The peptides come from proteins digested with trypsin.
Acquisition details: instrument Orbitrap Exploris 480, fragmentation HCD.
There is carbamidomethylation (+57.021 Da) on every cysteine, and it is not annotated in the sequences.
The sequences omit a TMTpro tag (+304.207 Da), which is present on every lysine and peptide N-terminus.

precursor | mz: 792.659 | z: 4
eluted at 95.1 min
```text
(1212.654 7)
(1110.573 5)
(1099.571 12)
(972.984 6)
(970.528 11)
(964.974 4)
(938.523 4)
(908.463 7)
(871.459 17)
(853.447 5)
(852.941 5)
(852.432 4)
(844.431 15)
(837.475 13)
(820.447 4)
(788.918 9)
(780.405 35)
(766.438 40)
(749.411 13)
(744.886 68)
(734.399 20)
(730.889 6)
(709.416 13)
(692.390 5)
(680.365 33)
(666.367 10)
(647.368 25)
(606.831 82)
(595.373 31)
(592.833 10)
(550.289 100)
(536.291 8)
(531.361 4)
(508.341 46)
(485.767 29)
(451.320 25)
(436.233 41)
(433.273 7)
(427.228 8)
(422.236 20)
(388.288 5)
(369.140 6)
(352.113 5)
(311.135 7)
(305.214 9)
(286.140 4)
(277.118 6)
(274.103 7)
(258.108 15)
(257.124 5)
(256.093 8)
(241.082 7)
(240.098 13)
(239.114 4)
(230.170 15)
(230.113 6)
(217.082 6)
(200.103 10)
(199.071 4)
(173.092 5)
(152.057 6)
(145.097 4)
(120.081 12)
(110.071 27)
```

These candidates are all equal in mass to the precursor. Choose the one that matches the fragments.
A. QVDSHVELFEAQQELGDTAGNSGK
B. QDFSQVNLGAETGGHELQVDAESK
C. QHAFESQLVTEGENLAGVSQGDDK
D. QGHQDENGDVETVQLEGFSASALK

(A)
Series b and y, matched ions: 25 for A, 4 for B, 2 for C and 2 for D.

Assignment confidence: confident
Interpreted peaks: 110.071 Imm-H, 120.081 Imm-F, 145.097 int(TA-CO), 173.092 int(TA), 199.071 int(DT-H2O), 200.103 int(AQ), 217.082 int(DT), 230.113 int(TAG), 240.098 int(QE-H2O), 256.093 int(GDT-H2O), 257.124 int(QQ), 258.108 int(QE), 274.103 int(GDT), 277.118 int(FE), 286.140 int(LGD), 305.214 intact tag, 427.228 b5-H2O^2, 433.273 b1, 436.233 b5^2, 451.320 y1, 485.767 b6^2, 508.341 y2, 550.289 b7^2, 595.373 y3, 606.831 b8^2, 647.368 b3, 680.365 b9^2, 692.390 y4-NH3, 709.416 y4, 734.399 b4, 744.886 b10^2, 749.411 y5-NH3, 766.438 y5, 780.405 b11^2, 820.447 y6-NH3, 837.475 y6, 844.431 b12^2, 853.447 b5-H2O, 871.459 b5, 908.463 b13^2, 938.523 y7, 970.528 b6, 972.984 b14^2, 1099.571 b7, 1110.573 y9, 1212.654 b8